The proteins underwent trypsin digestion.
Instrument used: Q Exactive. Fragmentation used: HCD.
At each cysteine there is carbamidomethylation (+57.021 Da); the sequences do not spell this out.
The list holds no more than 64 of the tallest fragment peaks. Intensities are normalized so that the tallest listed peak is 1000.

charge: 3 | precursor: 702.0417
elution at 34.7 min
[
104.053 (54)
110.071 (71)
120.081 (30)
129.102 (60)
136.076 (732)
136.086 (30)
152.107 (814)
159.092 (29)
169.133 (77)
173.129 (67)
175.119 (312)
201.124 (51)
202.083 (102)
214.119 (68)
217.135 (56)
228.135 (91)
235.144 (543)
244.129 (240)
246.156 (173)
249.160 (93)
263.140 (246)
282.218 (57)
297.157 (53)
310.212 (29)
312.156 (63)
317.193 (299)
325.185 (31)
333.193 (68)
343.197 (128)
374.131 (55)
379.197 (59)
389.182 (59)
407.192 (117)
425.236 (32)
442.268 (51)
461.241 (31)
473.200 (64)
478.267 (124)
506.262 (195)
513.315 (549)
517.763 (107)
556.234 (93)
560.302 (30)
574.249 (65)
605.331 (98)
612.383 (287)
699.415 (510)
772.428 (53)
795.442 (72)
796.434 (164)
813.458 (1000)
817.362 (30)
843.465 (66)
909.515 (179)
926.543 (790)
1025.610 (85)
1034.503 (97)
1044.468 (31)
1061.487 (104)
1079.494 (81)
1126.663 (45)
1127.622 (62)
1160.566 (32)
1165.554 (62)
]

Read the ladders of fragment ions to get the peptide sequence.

The neutral mass is 2103.103 Da for the 3+ precursor at m/z 702.0417.

y series from the C-terminal end, starting value H2O + H+ (19.018):
y1 175.119: +156.101 = R
y2 246.156: +71.037 = A
y3 317.193: +71.037 = A
y? 513.315: +196.122 = tentatively P + V, order unknown
y? 612.383: +99.068 = V
y? 699.415: +87.032 = S
y? 813.458: +114.043 = N
y? 926.543: +113.085 = L/I
y? 1025.610: +99.067 = V
y? 1126.663: +101.053 = T
From the final y ion to the full peptide (MH+): 977.45 = a gap, not read here

The b series is read from the N-terminus and starts from a proton (1.007):
b2 263.140: +262.133 = tentatively V + Y, order unknown
b4 407.192: +144.052 = tentatively G + S, order unknown
b5 506.262: +99.070 = V
b6 605.331: +99.069 = V
b? 1079.494: +474.163 = a gap, not read here

Given the precursor mass, the b ion at 605.331 and the y ion at 1126.663 break bonds that are 373.12 apart: a gap, not read here

What the steps support is <262.133><144.052>VV<373.12>TVLNSV<196.122>AAR; they leave the rest open. Read L as L or I.

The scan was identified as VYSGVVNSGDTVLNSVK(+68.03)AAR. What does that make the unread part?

VY weighs 262.132, for the gap of 262.133.
SG weighs 144.053, for the gap of 144.052.
NSGD weighs 373.123, for the gap of 373.12.
K(+68.03) weighs 196.121, for the gap of 196.122.
Total: 2103.096 Da calculated, 2103.103 Da from the precursor.

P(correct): 99%
Peak annotations: 136.076 (imm(Y)), 173.129 (int. TV-CO), 175.119 (y1), 201.124 (int. TV), 202.083 (int. NS), 214.119 (int. VN), 228.135 (int. LN), 235.144 (a2), 244.129 (int. SGV), 246.156 (y2), 263.140 (b2), 317.193 (y3), 343.197 (int. SGVV), 374.131 (int. NSGD), 379.197 (a4), 389.182 (b4-H2O), 407.192 (b4), 478.267 (a5), 506.262 (b5), 513.315 (y4), 605.331 (b6), 612.383 (y5), 699.415 (y6), 795.442 (y7-H2O), 796.434 (y7-NH3), 813.458 (y7), 909.515 (y8-NH3), 926.543 (y8), 1025.610 (y9), 1061.487 (b11-H2O), 1079.494 (b11), 1126.663 (y10), 1160.566 (b12-H2O)